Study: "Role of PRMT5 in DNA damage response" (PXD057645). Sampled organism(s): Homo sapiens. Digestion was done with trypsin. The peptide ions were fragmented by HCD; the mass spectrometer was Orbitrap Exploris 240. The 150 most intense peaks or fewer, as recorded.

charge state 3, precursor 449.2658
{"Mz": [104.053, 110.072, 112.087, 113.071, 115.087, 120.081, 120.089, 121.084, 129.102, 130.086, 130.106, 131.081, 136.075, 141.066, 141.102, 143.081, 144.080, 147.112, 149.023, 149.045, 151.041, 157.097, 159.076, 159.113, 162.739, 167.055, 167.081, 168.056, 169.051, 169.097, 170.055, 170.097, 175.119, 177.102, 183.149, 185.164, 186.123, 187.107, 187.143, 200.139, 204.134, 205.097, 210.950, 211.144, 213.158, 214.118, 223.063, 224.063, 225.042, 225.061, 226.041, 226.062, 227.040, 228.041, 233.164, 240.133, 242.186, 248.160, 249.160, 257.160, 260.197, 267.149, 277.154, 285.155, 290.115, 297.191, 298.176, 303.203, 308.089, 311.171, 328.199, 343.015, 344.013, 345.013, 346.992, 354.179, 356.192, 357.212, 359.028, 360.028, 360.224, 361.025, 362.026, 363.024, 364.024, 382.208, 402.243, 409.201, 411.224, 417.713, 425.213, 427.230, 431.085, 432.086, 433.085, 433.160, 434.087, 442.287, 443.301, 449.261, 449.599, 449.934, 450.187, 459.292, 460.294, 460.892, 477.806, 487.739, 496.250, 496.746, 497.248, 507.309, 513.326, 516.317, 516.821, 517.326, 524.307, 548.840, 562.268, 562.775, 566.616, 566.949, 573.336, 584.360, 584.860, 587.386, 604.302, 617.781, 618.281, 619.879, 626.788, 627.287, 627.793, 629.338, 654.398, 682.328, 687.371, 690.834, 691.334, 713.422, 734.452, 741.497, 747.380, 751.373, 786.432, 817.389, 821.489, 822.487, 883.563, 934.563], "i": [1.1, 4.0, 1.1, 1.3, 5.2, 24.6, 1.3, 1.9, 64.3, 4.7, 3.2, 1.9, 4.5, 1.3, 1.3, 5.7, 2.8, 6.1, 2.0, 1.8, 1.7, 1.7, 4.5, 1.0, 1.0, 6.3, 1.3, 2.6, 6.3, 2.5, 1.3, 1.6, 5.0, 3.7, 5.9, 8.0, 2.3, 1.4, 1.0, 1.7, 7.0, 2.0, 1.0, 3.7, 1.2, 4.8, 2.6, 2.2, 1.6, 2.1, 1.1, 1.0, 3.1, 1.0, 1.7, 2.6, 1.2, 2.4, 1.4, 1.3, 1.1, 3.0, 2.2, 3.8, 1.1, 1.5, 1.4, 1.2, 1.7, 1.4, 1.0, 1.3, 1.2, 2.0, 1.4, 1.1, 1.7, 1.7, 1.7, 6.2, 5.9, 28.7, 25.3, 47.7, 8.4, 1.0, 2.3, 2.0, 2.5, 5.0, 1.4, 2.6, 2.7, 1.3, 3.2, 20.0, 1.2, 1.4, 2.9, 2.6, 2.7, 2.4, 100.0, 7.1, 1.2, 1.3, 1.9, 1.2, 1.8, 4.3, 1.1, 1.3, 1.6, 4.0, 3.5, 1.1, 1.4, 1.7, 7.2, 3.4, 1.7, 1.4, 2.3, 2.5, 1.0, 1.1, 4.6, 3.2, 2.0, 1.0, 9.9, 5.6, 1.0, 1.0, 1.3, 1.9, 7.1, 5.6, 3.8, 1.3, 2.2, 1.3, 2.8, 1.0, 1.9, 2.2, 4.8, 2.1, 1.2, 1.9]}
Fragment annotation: 147.112 (y1); 204.134 (y2); 303.203 (y3); 360.224 (y4); 459.292 (y5); 587.386 (y6); 734.452 (y7); 821.489 (y8); 934.563 (y9); 516.317 (y10 2+); 129.102 (y1-H2O); 130.086 (y1-NH3); 186.123 (y2-H2O); 187.107 (y2-NH3); 402.243 (y8-H2O 2+); 507.309 (y10-H2O 2+); 159.076 (a2); 120.081 (imm. F); 121.084 (imm. F 13C); 130.106 (y1-H2O 13C); 460.294 (y5 13C); 516.821 (y10 2+ 13C); 517.326 (y10 2+ 13C2); 822.487 (y8 13C)
ID: N(deam)AKPLSFKVGVGK
Assignment confidence: 90%
Modified residues: deamidation on N1
Error: -0.7 ppm
Bonds covered: 10 of 12
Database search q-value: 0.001
Source protein: Peptidyl-prolyl cis-trans isomerase FKBP3 (FKBP3, Q00688)
Location: 158-170
Taxon: Homo sapiens
Neutral mass: 1344.776 Da
Order not shown by the fragments: N1-K3